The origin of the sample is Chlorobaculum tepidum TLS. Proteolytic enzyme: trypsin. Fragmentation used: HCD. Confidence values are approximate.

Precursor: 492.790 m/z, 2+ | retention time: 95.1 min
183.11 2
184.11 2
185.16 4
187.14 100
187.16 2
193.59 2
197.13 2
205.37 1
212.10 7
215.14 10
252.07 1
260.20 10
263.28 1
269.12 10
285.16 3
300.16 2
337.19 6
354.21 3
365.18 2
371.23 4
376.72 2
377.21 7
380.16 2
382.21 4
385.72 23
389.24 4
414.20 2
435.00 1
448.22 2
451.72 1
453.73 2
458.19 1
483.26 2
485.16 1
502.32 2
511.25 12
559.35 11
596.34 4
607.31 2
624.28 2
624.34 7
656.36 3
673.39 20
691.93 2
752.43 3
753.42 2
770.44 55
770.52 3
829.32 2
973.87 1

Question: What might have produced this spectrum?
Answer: {"TLPNGLELK": "99%"}

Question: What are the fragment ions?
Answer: internal PN-CO = 184.11, a2 = 187.14, b2-H2O = 197.13, internal PN = 212.10, b2 = 215.14, y2 = 260.20, internal PNG = 269.12, internal NGL = 285.16, internal GLE = 300.16, y3-H2O = 371.23, y7-H2O++ = 376.72, y7-NH3++ = 377.21, internal LPNG = 382.21, y7++ = 385.72, y3 = 389.24, internal NGLE = 414.20, b5 = 483.26, y4 = 502.32, internal PNGLE = 511.25, y5 = 559.35, b6 = 596.34, internal PNGLEL = 624.34, y6-NH3 = 656.36, y6 = 673.39, y7-H2O = 752.43, y7-NH3 = 753.42, y7 = 770.44

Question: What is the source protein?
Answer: Gamma-glutamyl phosphate reductase (proA, Q8KCE9), residues 100 to 108.

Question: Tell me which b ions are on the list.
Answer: b2, b5 and b6.